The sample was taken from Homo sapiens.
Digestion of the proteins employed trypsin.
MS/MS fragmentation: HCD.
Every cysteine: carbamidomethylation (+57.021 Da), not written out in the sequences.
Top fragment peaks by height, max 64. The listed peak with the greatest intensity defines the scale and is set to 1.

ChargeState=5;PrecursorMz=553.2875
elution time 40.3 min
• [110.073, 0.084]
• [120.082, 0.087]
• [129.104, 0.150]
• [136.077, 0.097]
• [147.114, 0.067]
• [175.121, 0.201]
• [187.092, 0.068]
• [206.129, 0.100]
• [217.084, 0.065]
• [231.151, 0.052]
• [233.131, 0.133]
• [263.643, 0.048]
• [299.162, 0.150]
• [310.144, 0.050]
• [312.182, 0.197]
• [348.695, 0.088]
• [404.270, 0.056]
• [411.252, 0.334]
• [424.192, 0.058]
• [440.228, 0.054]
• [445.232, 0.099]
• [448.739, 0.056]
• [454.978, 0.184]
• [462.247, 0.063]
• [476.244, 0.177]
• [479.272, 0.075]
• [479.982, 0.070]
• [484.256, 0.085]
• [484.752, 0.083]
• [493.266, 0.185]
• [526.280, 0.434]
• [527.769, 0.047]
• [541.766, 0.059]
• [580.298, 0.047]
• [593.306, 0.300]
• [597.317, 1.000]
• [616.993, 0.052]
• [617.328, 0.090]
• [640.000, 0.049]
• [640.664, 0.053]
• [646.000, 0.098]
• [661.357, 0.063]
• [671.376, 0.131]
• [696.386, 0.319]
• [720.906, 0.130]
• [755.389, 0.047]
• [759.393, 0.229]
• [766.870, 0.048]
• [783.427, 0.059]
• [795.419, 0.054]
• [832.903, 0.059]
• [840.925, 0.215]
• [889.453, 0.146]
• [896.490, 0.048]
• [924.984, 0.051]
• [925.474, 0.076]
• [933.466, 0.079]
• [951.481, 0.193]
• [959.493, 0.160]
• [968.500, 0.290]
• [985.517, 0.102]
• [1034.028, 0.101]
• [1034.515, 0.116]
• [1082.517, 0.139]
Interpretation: KKFPPDNSAPYGARYVGSMVADVHR
Match confidence: almost certain, 99%
Elemental formula: C123H188N36O35S | Theoretical neutral mass: 2761.3759 Da | Precursor error: +9.1 ppm | Matched intensity: 68% | Organism: Homo sapiens | Measured neutral mass: 2761.401 Da
Peak identities: y_5 597.317; y_4 526.280; y_3 411.252; y_6 696.386; y_16+++ 593.306; b_18++ 968.500; y_14++ 759.393; y_15++ 840.925; y_1 175.121; y_2 312.182; b_9++ 493.266; b_18-H2O++ 959.493; b_2++ 129.104; y_5++ 299.162; y_16++ 889.453; b_9 985.517; b_19++ 1034.028; y_3++ 206.129; b_18+++ 646.000; immonium Y 136.077; b_17+++ 13C 617.328; y_6++ 348.695; immonium F 120.082; b_9-H2O++ 484.256; immonium H 110.073; b_9-NH3++ 484.752; b_3 404.270; b_8-H2O++ 448.739; b_17+++ 616.993; b_17++ 924.984; int. PPD 310.144; y_4++ 263.643